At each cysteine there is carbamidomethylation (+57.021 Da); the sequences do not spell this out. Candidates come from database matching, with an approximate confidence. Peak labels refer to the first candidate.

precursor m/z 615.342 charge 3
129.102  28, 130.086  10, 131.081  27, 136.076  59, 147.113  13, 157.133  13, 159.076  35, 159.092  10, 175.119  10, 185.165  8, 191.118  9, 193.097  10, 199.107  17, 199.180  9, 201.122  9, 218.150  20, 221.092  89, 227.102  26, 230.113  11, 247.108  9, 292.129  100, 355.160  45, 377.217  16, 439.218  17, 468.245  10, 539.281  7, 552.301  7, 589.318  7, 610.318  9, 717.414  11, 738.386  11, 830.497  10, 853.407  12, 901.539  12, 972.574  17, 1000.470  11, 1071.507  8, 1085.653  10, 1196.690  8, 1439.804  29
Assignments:
mz,ion
147.113,y1
218.150,y2
589.318,y5
717.414,y6
830.497,y7
901.539,y8
972.574,y9
1085.653,y10
1439.804,y13
221.092,b2
292.129,b3
129.102,y1-H2O
130.086,y1-NH3
201.122,y2-NH3
1196.690,y11-NH3
193.097,a2
199.107,int(PE-CO)
227.102,int(PE)
355.160,int(PEQ)
468.245,int(IPEQ)
539.281,int(PEQLA)
610.318,int(PEQLAA)
136.076,immonium Y
Putative peptide: YGAIPEQLAAIKELEAK
Probability: 99%
Mods: none
Elemental formula: C84H138N20O26
Calculated mass: 1843.0091 Da
Bonds covered: 11 of 16
Organism: Verticillium dahliae
Precursor neutral mass: 1843.004 Da

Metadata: Source organism: Verticillium dahliae JR2. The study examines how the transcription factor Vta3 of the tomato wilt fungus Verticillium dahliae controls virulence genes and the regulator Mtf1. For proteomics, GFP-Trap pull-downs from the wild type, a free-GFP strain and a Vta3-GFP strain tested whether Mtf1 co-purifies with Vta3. Experimental condition: strain: JR2; material: mycelium; medium: potato dextrose medium; time: 5 days growth; extract: GFP-Trap pull-down eluate. Proteolysis was carried out with trypsin. The instrument used was Q Exactive HF. Fragment peaks have been charge-reduced to 1+ wherever their charge could be determined.